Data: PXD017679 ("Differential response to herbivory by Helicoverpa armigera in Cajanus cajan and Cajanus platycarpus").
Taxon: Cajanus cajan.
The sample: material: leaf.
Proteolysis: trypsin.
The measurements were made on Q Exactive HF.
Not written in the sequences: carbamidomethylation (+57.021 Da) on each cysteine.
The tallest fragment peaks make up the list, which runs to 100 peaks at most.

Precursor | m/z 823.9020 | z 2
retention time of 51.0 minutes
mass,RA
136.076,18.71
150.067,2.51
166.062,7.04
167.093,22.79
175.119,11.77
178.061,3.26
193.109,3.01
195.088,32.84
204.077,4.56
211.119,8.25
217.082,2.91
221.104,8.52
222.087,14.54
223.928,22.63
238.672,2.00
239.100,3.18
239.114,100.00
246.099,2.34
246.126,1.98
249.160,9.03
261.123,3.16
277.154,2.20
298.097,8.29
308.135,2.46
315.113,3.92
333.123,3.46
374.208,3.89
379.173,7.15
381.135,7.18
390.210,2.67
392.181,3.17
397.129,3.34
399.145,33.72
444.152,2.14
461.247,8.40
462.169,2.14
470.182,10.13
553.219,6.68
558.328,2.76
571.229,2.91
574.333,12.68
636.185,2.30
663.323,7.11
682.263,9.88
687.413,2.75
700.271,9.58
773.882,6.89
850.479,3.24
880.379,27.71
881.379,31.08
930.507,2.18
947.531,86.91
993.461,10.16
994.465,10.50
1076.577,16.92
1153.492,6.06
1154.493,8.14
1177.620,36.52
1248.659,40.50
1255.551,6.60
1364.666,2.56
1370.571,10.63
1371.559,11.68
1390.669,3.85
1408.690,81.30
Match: THCATEPYILATNR [secure]
Mods: only the fixed ones
Formula: C70H111N21O23S
Backbone bonds with an ion: 11 of 13
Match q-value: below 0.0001
Protein match: Lipoxygenase (KK1_021865, A0A151TMH0)
Position in protein: 564-577
Species: Cajanus cajan
Order taken from the database: T1-H2, T12-N13
Peaks accounted for: 175.119 y1 | 390.210 y3 | 461.247 y4 | 574.333 y5 | 687.413 y6 | 850.479 y7 | 947.531 y8 | 1076.577 y9 | 1177.620 y10 | 1248.659 y11 | 1408.690 y12 | 239.114 b2 | 399.145 b3 | 470.182 b4 | 571.229 b5 | 700.271 b6 | 930.507 y8-NH3 | 1390.669 y12-H2O | 221.104 b2-H2O | 381.135 b3-H2O | 553.219 b5-H2O | 682.263 b6-H2O | 211.119 a2 | 261.123 int. PY | 298.097 int. HC | 315.113 int. CAT-H2O | 333.123 int. CAT | 374.208 int. PYI | 462.169 int. CATE | 558.328 int. PYILA | 136.076 imm. Y
Looks chimeric with: IYDTCIGCTQCVR, charge 2, m/z 823.36; its peaks: 277.154 b2 | 392.181 b3 | 663.323 y5 | 880.379 y7 | 993.461 y8 | 1153.492 y9